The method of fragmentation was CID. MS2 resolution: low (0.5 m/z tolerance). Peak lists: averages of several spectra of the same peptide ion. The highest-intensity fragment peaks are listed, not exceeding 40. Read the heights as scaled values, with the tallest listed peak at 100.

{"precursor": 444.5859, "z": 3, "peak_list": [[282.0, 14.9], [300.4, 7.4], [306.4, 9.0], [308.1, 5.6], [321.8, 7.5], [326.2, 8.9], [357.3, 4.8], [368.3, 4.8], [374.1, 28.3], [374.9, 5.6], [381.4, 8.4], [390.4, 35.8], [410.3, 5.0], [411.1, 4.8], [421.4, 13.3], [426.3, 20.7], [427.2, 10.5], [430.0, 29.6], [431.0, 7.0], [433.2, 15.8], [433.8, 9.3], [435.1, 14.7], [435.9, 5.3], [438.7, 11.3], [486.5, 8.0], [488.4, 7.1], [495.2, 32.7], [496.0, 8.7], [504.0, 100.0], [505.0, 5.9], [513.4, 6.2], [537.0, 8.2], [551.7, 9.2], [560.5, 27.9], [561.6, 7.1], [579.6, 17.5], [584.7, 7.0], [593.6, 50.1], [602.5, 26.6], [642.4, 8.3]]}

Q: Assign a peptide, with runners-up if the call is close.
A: Q(pyro)TLLNHERPIK
How sure: confident
Other contenders: -

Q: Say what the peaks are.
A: b(3)-H2O 308.1, y(5)(2+) 321.8, b(3) 326.2, y(3) 357.3, y(9)(3+) 374.1, y(6)(2+) 390.4, b(7)(2+) 410.3, b(8)(2+) 488.4, y(8)(2+) 504.0, y(4) 513.4, b(9)(2+) 537.0, y(9)(2+) 560.5, b(10)(2+) 593.6, y(5) 642.4

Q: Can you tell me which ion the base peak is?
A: The annotation at m/z 504.0 is y(8)(2+), which stands for the last 8 residues (LNHERPIK), charge 2+.

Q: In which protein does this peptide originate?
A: Fibrinogen beta chain (Fgb, P14480), residues 102 to 112.